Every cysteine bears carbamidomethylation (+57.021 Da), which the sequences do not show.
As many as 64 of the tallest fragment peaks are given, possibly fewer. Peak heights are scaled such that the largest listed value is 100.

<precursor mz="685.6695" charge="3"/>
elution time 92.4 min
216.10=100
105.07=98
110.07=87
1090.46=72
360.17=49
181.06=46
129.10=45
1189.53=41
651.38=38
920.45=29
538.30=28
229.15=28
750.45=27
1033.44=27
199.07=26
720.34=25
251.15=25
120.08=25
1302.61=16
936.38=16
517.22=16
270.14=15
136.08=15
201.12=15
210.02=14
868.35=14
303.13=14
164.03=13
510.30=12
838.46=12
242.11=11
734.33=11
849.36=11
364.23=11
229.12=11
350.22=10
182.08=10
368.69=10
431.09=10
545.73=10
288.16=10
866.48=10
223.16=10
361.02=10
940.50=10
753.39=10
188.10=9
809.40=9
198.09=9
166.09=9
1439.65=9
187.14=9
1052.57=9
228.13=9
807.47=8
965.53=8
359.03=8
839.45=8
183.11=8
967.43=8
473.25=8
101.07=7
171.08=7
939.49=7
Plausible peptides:
* SQSSLIHLVGPSDCTLHGF [99%]
Molecular formula: C89H139N25O29S
Calculated monoisotopic mass: 2053.9891 Da
Error: -1.2 ppm
Matched intensity: 58%
Cleavages seen: 13 of 18
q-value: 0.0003
Source protein: Cytosolic acyl coenzyme A thioester hydrolase (ACOT7, O00154)
Neutral mass: 2053.987 Da
Order not shown by the fragments: S1-Q2, S4-I6, C14-T15, H17-G18
Identified fragments: 101.07 = imm. Q | 110.07 = imm. H | 120.08 = imm. F | 166.09 = y1 | 183.11 = internal-SL-H2O | 188.10 = a2 | 198.09 = b2-H2O | 199.07 = b2-NH3 | 201.12 = internal-SL | 216.10 = b2 | 223.16 = internal-IH-CO | 242.11 = internal-GPS | 251.15 = internal-IH | 270.14 = internal-SSL-H2O | 288.16 = internal-SSL | 303.13 = b3 | 350.22 = internal-HLV | 360.17 = y3 | 364.23 = internal-LIH | 368.69 = b7-NH3^2 | 473.25 = y4 | 517.22 = y9^2 | 545.73 = y10^2 | 720.34 = y13^2 | 734.33 = y6 | 753.39 = b7 | 849.36 = y7 | 866.48 = b8 | 920.45 = y17^2 | 936.38 = y8 | 1033.44 = y9 | 1090.46 = y10 | 1189.53 = y11 | 1302.61 = y12

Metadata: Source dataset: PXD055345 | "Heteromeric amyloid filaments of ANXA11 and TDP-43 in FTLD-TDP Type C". Sample source (organism): Homo sapiens. Recorded for this sample: material: prefrontal cortex, sarkosyl-insoluble filament extract; clinical group: FTLD-TDP type C; extract: sarkosyl-insoluble, chymotrypsin digest; fraction: 1. Protein cleavage by chymotrypsin. MS/MS on Q Exactive Plus, fragmentation by HCD.